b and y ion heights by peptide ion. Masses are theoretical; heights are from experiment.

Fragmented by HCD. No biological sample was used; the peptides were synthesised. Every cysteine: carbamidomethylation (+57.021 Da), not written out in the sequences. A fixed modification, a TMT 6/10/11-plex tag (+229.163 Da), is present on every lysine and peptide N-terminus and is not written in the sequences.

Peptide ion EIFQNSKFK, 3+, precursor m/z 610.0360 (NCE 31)
-----
359.2128|68 b1+
376.2757|44 y1+
440.8047|23 y3++
472.2969|40 b2+
484.3207|38 y4++
523.3442|46 y2+
541.3422|26 y5++
605.3714|34 y6++
619.3653|30 b3+
653.3820|62 b7++
678.9056|100 y7++
726.9162|41 b8++
735.4477|97 y8++
747.4238|16 b4+
861.4668|23 b5+
880.6021|7 y3+
948.4988|10 b6+
-----

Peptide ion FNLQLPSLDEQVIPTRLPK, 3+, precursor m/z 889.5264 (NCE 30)
-----
376.2757|20 y1+
377.2386|17 b1+
470.8107|17 y6++
473.3285|23 y2+
491.2816|14 b2+
527.3527|9 y7++
586.4125|6 y3+
604.3656|17 b3+
640.9162|29 y9++
705.4375|77 y10++
732.4242|43 b4+
762.9510|9 y11++
845.5082|89 b5+
911.5354|100 y14++
940.6141|37 y6+
968.0775|34 y15++
1029.5930|6 b7+
1032.1067|20 y16++
1041.0833|6 b16++
1053.6982|11 y7+
1088.6488|9 y17++
1097.6252|9 b17++
1142.6771|6 b8+
1145.6703|20 y18++
1152.7666|9 y8+
1257.7041|34 b9+
1386.7467|11 b10+
1822.0636|6 y14+
-----

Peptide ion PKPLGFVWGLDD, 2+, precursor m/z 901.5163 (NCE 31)
-----
134.0448|1 y1+
249.0717|10 y2+
362.1558|5 y3+
419.1772|3 y4+
549.8574|40 b6++
599.3916|79 b7++
605.2566|14 y5+
684.4809|16 b2+
692.4313|47 b8++
704.3250|2 y6+
720.9420|100 b9++
777.4841|34 b10++
834.9975|57 b11++
894.6177|5 b4+
951.6392|3 b5+
1098.7075|14 b6+
1118.5516|4 y10+
1197.7760|28 b7+
1383.8553|4 b8+
1440.8767|4 b9+
-----

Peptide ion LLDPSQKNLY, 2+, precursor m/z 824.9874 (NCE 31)
-----
343.2543|15 b1+
456.3383|9 b2+
571.3653|93 b3+
620.8869|8 b7++
677.9084|17 b8++
734.4504|20 b9++
755.4501|1 b5+
766.4661|5 y4+
883.5087|3 b6+
894.5247|3 y5+
981.5566|3 y6+
1078.6094|100 y7+
1193.6364|13 y8+
1306.7205|13 y9+
-----

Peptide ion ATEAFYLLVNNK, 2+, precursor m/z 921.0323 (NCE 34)
-----
301.2073|52 b1+
376.2757|38 y1+
402.2550|29 b2+
490.3187|44 y2+
531.2976|73 b3+
602.3347|75 b4+
604.3616|100 y3+
703.4300|62 y4+
749.4031|74 b5+
816.5141|56 y5+
929.5981|40 y6+
1025.5505|68 b7+
1092.6615|27 y7+
1138.6345|50 b8+
1237.7030|22 b9+
1239.7299|20 y8+
1310.7670|14 y9+
1351.7460|7 b10+
1439.8096|5 y10+
1465.7888|2 b11+
1540.8573|6 y11+
-----

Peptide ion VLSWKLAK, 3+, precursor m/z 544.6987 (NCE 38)
-----
329.2386|89 b1+
376.2757|43 y1+
442.3227|37 b2+
447.3128|45 y2+
459.3311|21 y4++
529.3547|28 b3+
536.8496|45 b5++
552.3707|28 y5++
560.3969|46 y3+
593.3916|28 b6++
595.8867|61 y6++
628.9102|19 b7++
652.4288|100 y7++
715.4340|6 b4+
1303.8502|2 y7+
-----

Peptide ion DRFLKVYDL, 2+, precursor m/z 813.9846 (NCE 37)
-----
247.1288|1 y2+
345.1971|10 b1+
501.2982|9 b2+
559.8580|19 b5++
609.3922|17 b6++
641.8896|23 y8++
648.3667|2 b3+
690.9238|17 b7++
748.4373|100 b8++
761.4507|4 b4+
866.5185|3 y5+
979.6025|2 y6+
1126.6710|5 y7+
1282.7721|3 y8+
-----

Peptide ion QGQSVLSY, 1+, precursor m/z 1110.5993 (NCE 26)
-----
358.2288|25 b1+
415.2502|7 b2+
543.3088|28 b3+
630.3409|37 b4+
729.4092|85 b5+
842.4933|100 b6+
929.5254|64 b7+
-----

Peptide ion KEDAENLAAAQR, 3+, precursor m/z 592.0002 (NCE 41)
-----
175.1190|40 y1+
294.2177|5 b1++
303.1775|5 y2+
358.7390|10 b2++
374.2146|7 y3+
416.2525|87 b3++
445.2518|14 y4+
451.7710|11 b4++
516.2889|57 y5+
573.3138|100 b6++
587.4281|1 b1+
629.3729|16 y6+
629.8558|44 b7++
665.3744|31 b8++
700.8929|13 b9++
736.4115|3 b10++
743.4158|18 y7+
831.4976|5 b3+
872.4584|7 y8+
902.5347|2 b4+
943.4955|33 y9+
1031.5774|3 b5+
1058.5225|8 y10+
1145.6202|5 b6+
1187.5651|8 y11+
-----